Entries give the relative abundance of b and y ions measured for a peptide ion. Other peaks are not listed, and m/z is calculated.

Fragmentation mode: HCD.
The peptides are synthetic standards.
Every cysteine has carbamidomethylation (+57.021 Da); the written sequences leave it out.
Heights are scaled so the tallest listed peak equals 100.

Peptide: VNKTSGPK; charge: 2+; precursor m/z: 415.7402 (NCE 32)
147.113	82	y1
366.206	67	y7 2+
388.219	45	y4
489.267	62	y5
617.362	100	y6
731.405	80	y7

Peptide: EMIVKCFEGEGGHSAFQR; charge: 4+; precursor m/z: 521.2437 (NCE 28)
175.119	6	y1
261.090	8	b2
303.178	3	y2
373.191	9	y6 2+
374.174	1	b3
401.701	3	y7 2+
430.212	34	y8 2+
450.246	8	y3
494.546	1	y13 3+
494.733	6	y9 2+
523.244	100	y10 2+
537.244	89	y14 3+
570.267	53	y15 3+
587.765	27	y11 2+
607.962	34	y16 3+
608.315	62	y5
651.642	6	y17 3+
661.300	18	y12 2+
741.315	44	y13 2+
745.374	6	y6
802.395	2	y7
805.362	15	y14 2+
854.897	2	y15 2+
859.417	7	y8
1045.481	3	y10
1174.524	2	y11

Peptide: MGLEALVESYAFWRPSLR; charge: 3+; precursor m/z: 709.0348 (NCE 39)
175.119	76	y1
189.069	70	b2
288.203	5	y2
302.153	37	b3
407.738	5	y6 2+
431.196	8	b4
472.288	61	y4
481.272	5	y7 2+
502.233	6	b5
516.791	8	y8 2+
598.322	14	y9 2+
615.317	4	b6
641.838	72	y10 2+
706.359	74	y11 2+
755.894	100	y12 2+
812.436	87	y13 2+
847.954	95	y14 2+
912.476	69	y15 2+
969.018	5	y16 2+
997.528	27	y17 2+
1032.574	6	y8
1195.637	4	y9
1282.669	5	y10
1411.712	8	y11

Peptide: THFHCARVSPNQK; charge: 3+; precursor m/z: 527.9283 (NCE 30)
147.113	11	y1
239.114	56	b2
275.171	2	y2
386.182	12	b3
455.709	2	b7 2+
486.267	2	y4
530.272	8	y9 2+
548.759	8	b9 2+
598.801	30	y10 2+
654.307	20	b11 2+
672.336	100	y11 2+
718.336	8	b12 2+
1059.536	7	y9

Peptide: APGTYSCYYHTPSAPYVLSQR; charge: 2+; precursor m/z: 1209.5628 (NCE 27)
175.119	8	y1
327.166	3	b4
390.210	8	y3
503.294	9	y4
602.362	4	y5
737.292	2	b7
862.478	29	y7
900.356	4	b8
921.436	2	y15 2+
933.515	4	y8
964.952	7	y16 2+
1020.547	2	y9
1046.483	6	y17 2+
1063.419	11	b9
1097.007	6	y18 2+
1117.600	100	y10
1125.518	30	y19 2+
1174.044	8	y20 2+
1218.648	36	y11
1301.526	50	b11
1355.707	26	y12
1485.610	2	b13
1518.770	13	y13
1556.647	10	b14
1681.833	5	y14
1928.896	3	y16

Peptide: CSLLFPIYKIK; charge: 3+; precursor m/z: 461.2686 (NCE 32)
147.113	21	y1
248.070	24	b2
260.197	30	y2
276.181	5	y4 2+
361.154	91	b3
381.250	62	y6 2+
388.292	14	y3
474.238	37	b4
551.355	100	y4
621.307	20	b5
664.439	41	y5
718.359	6	b6
761.492	73	y6

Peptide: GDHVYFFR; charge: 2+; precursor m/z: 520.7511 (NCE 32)
173.056	1	b2
175.119	12	y1
310.115	56	b3
322.187	5	y2
409.183	10	b4
434.727	30	y6 2+
469.256	16	y3
492.240	3	y7 2+
572.246	3	b5
632.319	100	y4
719.315	2	b6
731.388	58	y5
866.383	1	b7
868.446	3	y6

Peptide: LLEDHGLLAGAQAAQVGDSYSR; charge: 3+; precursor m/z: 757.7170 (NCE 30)
175.119	15	y1
227.175	13	b2
510.280	13	b10 2+
512.246	30	y4
545.798	11	b11 2+
609.828	35	b12 2+
627.273	11	y5
645.346	37	b13 2+
665.325	13	b6
680.865	7	b14 2+
684.295	100	y6
778.409	17	b7
783.363	58	y7
891.493	20	b8
911.422	44	y8
962.531	24	b9
982.459	37	y9
1019.552	19	b10
1053.496	24	y10
1090.589	28	b11
1218.648	15	b12
1289.685	12	b13
1360.722	15	b14

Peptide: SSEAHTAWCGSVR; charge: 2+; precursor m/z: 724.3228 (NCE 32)
175.071	5	b2
175.119	22	y1
304.114	14	b3
418.241	5	y4
512.210	27	b5
537.251	32	y9 2+
572.769	13	y10 2+
578.271	24	y5
613.258	24	b6
637.291	4	y11 2+
680.807	6	y12 2+
684.295	6	b7
764.351	37	y6
835.388	61	y7
936.436	100	y8
1073.495	39	y9
1144.532	4	y10

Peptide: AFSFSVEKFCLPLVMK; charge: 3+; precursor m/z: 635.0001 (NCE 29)
147.113	32	y1
219.113	38	b2
278.153	17	y2
306.145	14	b3
377.222	6	y3
568.322	10	y9 2+
587.359	20	y5
632.843	8	y10 2+
682.377	15	y11 2+
725.893	48	y12 2+
799.428	31	y13 2+
842.944	100	y14 2+
860.473	17	y7
916.478	10	y15 2+
1007.542	20	y8